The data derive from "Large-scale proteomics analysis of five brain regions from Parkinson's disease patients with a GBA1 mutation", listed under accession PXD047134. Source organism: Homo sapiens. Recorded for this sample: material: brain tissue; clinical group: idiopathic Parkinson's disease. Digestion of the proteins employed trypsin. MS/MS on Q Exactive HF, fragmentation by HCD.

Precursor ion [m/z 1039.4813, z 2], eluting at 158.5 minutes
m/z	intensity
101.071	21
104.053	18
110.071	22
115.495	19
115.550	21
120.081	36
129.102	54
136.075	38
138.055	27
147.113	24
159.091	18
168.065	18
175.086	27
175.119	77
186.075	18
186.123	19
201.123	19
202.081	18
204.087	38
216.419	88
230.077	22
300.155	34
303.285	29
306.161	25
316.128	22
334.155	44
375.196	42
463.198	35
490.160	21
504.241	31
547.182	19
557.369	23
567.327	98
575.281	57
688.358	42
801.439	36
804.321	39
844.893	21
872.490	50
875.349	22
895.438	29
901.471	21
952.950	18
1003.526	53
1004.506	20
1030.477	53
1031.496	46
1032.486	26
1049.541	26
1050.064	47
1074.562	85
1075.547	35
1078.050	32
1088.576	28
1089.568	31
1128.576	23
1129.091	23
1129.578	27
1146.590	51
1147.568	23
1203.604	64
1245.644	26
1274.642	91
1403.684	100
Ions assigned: 104.053 = M immonium, 175.119 = y1, 186.123 = GK internal, 202.081 = NS internal, 230.077 = DN internal, 375.196 = y3, 490.160 = b4, 504.241 = y4, 547.182 = b5, 575.281 = y5, 688.358 = y6, 801.439 = y7, 804.321 = b7, 872.490 = y8, 875.349 = b8, 895.438 = y17++, 952.950 = y18++, 1003.526 = y9, 1030.477 = prec-H2O++, 1074.562 = y10, 1203.604 = y11, 1274.642 = y12, 1403.684 = y13
Candidate sequences: {"[+42.0106]-MDNSGKEAEAMALLAEAER": "very strong, 99%"}
Modifications: acetylation on the N-terminus | Mass error: +1.2 ppm | Bond coverage: 16 of 18 | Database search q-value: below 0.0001 | Source protein: Alpha-soluble NSF attachment protein (NAPA, P54920) | Species: Homo sapiens | Measured neutral mass: 2076.948 Da | Order not shown by the fragments: N3-S4, A17-E18